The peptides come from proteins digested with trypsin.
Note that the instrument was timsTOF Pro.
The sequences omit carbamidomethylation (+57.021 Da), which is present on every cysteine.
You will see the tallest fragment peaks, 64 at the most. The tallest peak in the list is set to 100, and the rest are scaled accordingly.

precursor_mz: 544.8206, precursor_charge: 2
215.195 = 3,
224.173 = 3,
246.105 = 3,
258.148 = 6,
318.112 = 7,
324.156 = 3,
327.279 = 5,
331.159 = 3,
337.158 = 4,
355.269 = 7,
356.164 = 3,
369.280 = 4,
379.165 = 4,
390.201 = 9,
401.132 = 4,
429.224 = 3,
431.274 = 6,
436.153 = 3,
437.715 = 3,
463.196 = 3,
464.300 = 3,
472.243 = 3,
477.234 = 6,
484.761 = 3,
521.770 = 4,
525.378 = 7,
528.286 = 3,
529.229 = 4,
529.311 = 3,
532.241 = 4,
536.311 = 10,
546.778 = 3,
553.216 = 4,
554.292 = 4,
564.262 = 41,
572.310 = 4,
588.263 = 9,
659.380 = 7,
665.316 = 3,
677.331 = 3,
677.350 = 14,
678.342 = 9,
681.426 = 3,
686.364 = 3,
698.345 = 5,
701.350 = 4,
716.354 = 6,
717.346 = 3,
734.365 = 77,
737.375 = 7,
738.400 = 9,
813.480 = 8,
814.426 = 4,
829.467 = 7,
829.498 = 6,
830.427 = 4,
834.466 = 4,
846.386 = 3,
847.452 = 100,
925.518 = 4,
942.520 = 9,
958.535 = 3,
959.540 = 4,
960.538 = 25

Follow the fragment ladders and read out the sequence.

The precursor at m/z 544.8206 with charge 2+ has a neutral mass of 1087.627 Da.

y series | from C-terminus | start H2O + H+ (19.018):
y? 390.201: +371.183 = a gap that this step does not resolve
y? 477.234: +87.033 = S
y? 564.262: +87.028 = S
y? 677.350: +113.088 = L/I
y? 734.365: +57.015 = G
y? 847.452: +113.087 = L/I
y? 960.538: +113.086 = L/I
Between the last y ion and the whole peptide (MH+): 128.10 = K

b fragments, read from the N-terminus, starting with one proton (1.007):
b? 355.269: +354.262 = a gap that this step does not resolve
b? 525.378: +170.109 = possibly A + V, or G + L/I
b? 813.480: +288.102 = possibly C(+57.02) + Q
b? 942.520: +129.040 = E
From the end of the b ladder to the whole peptide (MH+, less water): 128.10 = K

From b 813.480, y 390.201 and the neutral mass: 114.04 = N

It matches KILGISSNEK, which is 1087.624 Da by calculation. These steps cannot tell L from I.

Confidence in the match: almost certain
Peak labels:
390.20: y3+
477.23: y4+
564.26: y5+
677.35: y6+
734.37: y7+
847.45: y8+
960.54: y9+
355.27: b3+
525.38: b5+
813.48: b8+
942.52: b9+
258.15: y2-H2O+
716.35: y7-H2O+
717.35: y7-NH3+
830.43: y8-NH3+
224.17: b2-H2O+
681.43: b7-H2O+
327.28: a3+
536.31: precursor-NH3++